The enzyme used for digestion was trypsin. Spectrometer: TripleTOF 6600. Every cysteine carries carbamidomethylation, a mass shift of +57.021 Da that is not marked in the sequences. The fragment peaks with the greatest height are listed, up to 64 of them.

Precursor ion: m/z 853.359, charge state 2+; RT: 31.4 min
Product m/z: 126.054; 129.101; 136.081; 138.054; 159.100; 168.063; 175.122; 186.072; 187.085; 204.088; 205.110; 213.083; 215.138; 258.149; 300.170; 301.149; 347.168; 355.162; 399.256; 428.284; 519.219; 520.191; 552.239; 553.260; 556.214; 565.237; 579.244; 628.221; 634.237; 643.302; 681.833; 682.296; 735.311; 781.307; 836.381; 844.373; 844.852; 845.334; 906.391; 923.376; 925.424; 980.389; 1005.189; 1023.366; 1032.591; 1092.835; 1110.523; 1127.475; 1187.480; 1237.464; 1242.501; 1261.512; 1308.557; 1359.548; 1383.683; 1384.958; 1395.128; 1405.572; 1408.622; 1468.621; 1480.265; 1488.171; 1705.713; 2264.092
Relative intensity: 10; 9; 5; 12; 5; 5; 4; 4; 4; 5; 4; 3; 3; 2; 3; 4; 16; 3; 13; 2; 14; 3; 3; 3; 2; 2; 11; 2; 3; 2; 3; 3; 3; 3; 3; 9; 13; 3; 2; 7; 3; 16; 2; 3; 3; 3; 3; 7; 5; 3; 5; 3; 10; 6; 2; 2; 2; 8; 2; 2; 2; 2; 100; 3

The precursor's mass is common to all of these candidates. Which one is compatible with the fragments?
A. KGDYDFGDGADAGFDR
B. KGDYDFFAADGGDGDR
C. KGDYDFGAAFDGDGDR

Which one? C, KGDYDFGAAFDGDGDR. Tally of matched b and y ions: 7 for A, 10 for B and 13 for C.

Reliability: 99%
Ions assigned:
301.149 → b3+
347.168 → y3+
519.219 → y5+
579.244 → b5+
634.237 → y6+
781.307 → y7+
844.852 → precursor-NH3++
923.376 → y9+
980.389 → y10+
1127.475 → y11+
1187.480 → b11+
1242.501 → y12+
1359.548 → b13+
1405.572 → y13+
1705.713 → precursor+